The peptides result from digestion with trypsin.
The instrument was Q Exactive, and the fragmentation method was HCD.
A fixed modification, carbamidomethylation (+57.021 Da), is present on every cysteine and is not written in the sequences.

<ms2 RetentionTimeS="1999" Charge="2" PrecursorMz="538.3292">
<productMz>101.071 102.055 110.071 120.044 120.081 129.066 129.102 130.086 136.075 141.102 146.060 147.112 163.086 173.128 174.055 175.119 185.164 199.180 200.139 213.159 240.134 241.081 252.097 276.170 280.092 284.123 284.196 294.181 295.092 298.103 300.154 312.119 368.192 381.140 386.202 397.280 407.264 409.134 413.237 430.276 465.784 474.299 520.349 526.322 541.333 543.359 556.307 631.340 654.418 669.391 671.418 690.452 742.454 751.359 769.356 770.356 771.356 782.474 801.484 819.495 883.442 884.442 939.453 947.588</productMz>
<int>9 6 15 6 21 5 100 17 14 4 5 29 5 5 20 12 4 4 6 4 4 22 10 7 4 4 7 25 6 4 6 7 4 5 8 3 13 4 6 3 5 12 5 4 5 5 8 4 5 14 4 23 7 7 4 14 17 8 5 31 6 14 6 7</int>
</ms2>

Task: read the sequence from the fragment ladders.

A neutral mass of 1074.644 Da follows from the precursor at m/z 538.3292 with charge 2+.

Stepping through the y ions from the C-terminus, beginning from water plus a proton (19.018):
y1 147.112: +128.094 = K
y2 294.181: +147.069 = F
y3 407.264: +113.083 = L/I
y4 520.349: +113.085 = L/I
y6 690.452: +170.103 = possibly A + V, or G + L/I (order not shown)
y7 819.495: +129.043 = E
y8 947.588: +128.093 = K
Delta (MH+ - last y): 128.06 = possibly Q, or A + G (order not shown)

b-ion ladder, read starting at the N-terminus, from a single proton (1.007):
b ion 129.066: +128.059 = possibly Q, or A + G (order not shown)
b ion 386.202: +257.136 = possibly A + W, or E + K, or R + T (order not shown)
b ion 556.307: +170.105 = possibly A + V, or G + L/I (order not shown)
b ion 669.391: +113.084 = L/I
b ion 782.474: +113.083 = L/I
Remainder from the last b ion to MH+ minus water: 275.17 = possibly F + K (order not shown)

Putting the steps together: [128.059]KE[170.105]LLFK. This is not a full sequence. I and L are not distinguished.

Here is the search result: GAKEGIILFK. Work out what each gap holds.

- GA: calculated 128.059, observed 128.059
- GI: calculated 170.106, observed 170.105
The whole peptide comes to 1074.644 Da, against 1074.644 measured.

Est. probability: 99%
Fragment matches: 129.10 y1-H2O | 819.50 y7 | 147.11 y1 | 294.18 y2 | 690.45 y6 | 120.08 imm F | 130.09 y1-NH3 | 669.39 b7 | 407.26 y3 | 474.30 y8²⁺ | 101.07 a2 | 782.47 b8 | 556.31 b6 | 386.20 b4 | 947.59 y8 | 276.17 y2-H2O | 284.20 GII internal | 300.15 EGI internal | 102.06 imm E | 413.24 EGII internal | 801.48 y7-H2O | 520.35 y4 | 465.78 y8-NH3²⁺ | 129.07 b2 | 240.13 b3-NH3 | 368.19 b4-H2O | 397.28 GIIL internal